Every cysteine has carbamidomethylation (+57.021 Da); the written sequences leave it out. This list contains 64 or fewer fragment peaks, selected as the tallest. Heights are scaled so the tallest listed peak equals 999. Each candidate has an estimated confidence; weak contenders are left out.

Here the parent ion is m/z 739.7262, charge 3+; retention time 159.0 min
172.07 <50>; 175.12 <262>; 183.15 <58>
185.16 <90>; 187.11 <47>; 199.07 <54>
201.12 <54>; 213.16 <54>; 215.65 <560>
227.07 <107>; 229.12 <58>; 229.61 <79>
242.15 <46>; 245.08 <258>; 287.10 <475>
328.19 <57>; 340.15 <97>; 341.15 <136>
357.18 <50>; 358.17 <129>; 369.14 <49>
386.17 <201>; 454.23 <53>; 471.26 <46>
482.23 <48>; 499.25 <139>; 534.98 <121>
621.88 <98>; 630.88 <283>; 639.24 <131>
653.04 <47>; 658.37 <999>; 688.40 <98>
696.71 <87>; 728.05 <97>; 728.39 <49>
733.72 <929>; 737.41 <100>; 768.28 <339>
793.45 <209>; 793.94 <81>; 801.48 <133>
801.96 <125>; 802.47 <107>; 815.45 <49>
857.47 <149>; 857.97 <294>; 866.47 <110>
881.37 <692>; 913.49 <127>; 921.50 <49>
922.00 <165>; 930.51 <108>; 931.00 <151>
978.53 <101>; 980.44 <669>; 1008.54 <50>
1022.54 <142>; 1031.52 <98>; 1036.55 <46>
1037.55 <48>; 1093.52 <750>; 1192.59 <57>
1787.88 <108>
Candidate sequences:
* EDLQELNDRLAVYIDRVR (highly likely)
Modified residues: none
Elemental formula: C95H157N29O32
Error: +0.8 ppm
Observed mass: 2216.157 Da
Order not fixed by the main ion series: L6-N7, R9-D15, R16-V17
Labelled peaks: y1 = 175.12, y3++ = 215.65, b2-H2O = 227.07, b2 = 245.08, b3-H2O = 340.15, int DLQ = 357.18, y10-H2O++ = 621.88, y10++ = 630.88, y16+++ = 658.37, y11++ = 688.40, y17+++ = 696.71, precursor-H2O+++ = 733.72, y13-NH3++ = 793.45, y13++ = 801.96, y14-H2O++ = 857.47, y14-NH3++ = 857.97, y14++ = 866.47, y15-H2O++ = 921.50, y15-NH3++ = 922.00, y15++ = 930.51, y16-NH3++ = 978.53, b15 = 1787.88

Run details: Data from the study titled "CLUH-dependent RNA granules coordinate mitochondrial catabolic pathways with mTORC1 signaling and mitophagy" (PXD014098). This one is from Mus musculus. Recorded for this sample: material: primary hepatocytes; genotype: liver-specific Cluh knockout. The sample was digested using trypsin. Instrument and fragmentation method: Q Exactive, HCD.